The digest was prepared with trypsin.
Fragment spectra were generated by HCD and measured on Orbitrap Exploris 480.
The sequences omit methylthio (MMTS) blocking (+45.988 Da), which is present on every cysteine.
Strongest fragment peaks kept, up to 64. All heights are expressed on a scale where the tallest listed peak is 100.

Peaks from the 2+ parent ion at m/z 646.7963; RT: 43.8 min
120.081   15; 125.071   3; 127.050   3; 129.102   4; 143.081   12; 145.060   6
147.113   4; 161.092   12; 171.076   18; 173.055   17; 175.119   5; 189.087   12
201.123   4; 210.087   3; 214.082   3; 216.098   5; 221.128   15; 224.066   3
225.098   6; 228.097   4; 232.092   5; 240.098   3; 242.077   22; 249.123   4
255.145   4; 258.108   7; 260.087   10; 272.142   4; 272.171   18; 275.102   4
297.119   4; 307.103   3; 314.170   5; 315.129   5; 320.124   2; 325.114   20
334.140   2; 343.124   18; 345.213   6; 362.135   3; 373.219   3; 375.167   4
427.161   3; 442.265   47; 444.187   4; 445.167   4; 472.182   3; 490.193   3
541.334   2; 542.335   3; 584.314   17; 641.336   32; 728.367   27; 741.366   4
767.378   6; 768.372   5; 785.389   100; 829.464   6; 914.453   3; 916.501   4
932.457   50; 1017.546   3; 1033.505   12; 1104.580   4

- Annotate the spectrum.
  785.389 y8, 932.457 y9, 641.336 y6, 728.367 y7, 242.077 b3-H2O, 171.076 ST-H2O internal, 272.171 y2, 343.124 b4-H2O, 584.314 y5, 173.055 b2, 120.081 immonium F, 221.128 TF-CO internal, 161.092 ST-CO internal, 189.087 ST internal, 1033.505 y10, 260.087 b3, 767.378 y8-H2O, 145.060 a2, 175.119 y1, 232.092 a3, 216.098 NT internal, 249.123 TF internal, 255.145 y2-NH3, 914.453 y9-H2O, 373.219 y3, 490.193 b5-H2O

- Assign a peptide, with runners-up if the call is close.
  {"DGSTFGSGPNTPR": 0.99}